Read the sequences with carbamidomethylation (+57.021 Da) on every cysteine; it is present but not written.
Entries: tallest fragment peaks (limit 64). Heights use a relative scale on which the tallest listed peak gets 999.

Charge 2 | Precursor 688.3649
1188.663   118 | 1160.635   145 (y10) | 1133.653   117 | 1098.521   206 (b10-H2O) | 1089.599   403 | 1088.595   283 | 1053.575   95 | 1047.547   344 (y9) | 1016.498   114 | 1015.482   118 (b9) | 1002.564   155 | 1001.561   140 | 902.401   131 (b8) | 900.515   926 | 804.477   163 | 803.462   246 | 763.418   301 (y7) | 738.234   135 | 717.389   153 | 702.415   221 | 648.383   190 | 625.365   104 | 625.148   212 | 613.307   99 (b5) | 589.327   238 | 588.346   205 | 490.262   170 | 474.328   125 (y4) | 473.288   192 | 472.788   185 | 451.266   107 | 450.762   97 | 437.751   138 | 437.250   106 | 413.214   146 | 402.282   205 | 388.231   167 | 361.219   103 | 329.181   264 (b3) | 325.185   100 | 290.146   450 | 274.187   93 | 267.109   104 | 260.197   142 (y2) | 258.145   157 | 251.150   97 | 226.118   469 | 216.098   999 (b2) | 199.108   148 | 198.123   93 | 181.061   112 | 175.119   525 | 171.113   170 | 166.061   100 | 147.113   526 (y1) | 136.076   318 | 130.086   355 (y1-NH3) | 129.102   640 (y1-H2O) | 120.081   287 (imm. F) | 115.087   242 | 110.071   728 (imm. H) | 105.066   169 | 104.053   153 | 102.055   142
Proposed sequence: SQIFHSSDLTIK
Confidence: 99%
Other possibilities: none
Modified residues: none | Molecular formula: C61H98N16O20 | Share of listed intensity explained: 36% | Order not fixed by the main ion series: S1-Q2, F4-H5, S6-D8

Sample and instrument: The peptides result from digestion with trypsin. Acquisition instrument: Q Exactive HF-X.